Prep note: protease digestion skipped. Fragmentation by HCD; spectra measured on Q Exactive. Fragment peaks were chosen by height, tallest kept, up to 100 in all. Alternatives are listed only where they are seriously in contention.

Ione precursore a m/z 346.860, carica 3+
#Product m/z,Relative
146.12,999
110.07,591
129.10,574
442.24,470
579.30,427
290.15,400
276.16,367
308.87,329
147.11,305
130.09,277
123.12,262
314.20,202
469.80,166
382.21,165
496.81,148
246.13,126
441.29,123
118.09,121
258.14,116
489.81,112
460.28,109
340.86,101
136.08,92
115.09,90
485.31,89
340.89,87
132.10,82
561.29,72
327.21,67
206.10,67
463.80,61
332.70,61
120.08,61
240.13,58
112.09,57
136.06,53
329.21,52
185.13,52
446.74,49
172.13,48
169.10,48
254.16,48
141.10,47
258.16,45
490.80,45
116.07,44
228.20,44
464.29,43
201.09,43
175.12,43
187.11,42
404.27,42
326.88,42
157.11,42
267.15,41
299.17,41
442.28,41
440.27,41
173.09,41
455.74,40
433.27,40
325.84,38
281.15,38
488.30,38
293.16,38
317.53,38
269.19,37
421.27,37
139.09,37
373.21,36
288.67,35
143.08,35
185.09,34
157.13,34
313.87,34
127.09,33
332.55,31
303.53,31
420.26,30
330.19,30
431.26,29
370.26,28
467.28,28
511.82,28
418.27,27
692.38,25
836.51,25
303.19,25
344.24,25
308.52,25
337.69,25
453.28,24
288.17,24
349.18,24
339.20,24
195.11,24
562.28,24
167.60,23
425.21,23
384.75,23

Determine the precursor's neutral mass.
1037.558 Da [(m/z − 1.00728) × 3].

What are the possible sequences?
  RLGDHLAEK	0.99

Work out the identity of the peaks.
110.07 -> H immonium, 112.09 -> R-NH3 immonium, 127.09 -> b2-NH3^2, 129.10 -> y1-H2O, 130.09 -> y1-NH3, 147.11 -> y1, 258.14 -> y2-H2O, 276.16 -> y2, 281.15 -> b5-H2O^2, 290.15 -> b5^2, 299.17 -> y5^2, 327.21 -> b3, 337.69 -> b6-H2O^2, 340.86 -> prec-H2O^3, 373.21 -> b7-H2O^2, 382.21 -> b7^2, 425.21 -> b4-NH3, 442.24 -> b4, 446.74 -> b8^2, 460.28 -> y4, 561.29 -> b5-H2O, 562.28 -> b5-NH3, 579.30 -> b5, 692.38 -> b6

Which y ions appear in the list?
y1, y2, y4 and y5.

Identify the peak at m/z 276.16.
m/z 276.16 represents y2, namely the last 2 residues (EK), charge 1+.